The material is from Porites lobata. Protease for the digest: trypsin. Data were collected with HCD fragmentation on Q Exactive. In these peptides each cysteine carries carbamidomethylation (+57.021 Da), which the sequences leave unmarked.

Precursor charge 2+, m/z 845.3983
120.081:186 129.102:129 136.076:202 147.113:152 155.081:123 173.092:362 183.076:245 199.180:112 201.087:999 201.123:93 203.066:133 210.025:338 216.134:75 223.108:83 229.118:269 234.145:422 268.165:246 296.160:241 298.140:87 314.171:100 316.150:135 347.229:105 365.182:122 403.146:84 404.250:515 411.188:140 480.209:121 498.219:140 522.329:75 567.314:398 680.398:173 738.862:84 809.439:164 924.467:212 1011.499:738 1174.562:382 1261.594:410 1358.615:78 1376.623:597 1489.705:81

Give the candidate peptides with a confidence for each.
EAIDSYSDELYGLSK [0.99]

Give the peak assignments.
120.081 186 unassigned
129.102 129 y1-H2O
136.076 202 Imm-Y
147.113 152 y1
155.081 123 unassigned
173.092 362 a2
183.076 245 b2-H2O
199.180 112 unassigned
201.087 999 b2
201.123 93 int(LS)
203.066 133 int(DS)
210.025 338 unassigned
216.134 75 y2-H2O
223.108 83 unassigned
229.118 269 int(ID)
234.145 422 y2
268.165 246 unassigned
296.160 241 b3-H2O
298.140 87 int(IDS-H2O)
314.171 100 b3
316.150 135 int(IDS)
347.229 105 y3
365.182 122 unassigned
403.146 84 unassigned
404.250 515 y4
411.188 140 b4-H2O
480.209 121 unassigned
498.219 140 b5-H2O
522.329 75 unassigned
567.314 398 y5
680.398 173 y6
738.862 84 unassigned
809.439 164 y7
924.467 212 y8
1011.499 738 y9
1174.562 382 y10
1261.594 410 y11
1358.615 78 y12-H2O
1376.623 597 y12
1489.705 81 y13

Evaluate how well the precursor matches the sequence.
The error is +2.3 ppm, given a calculated m/z of 845.3963.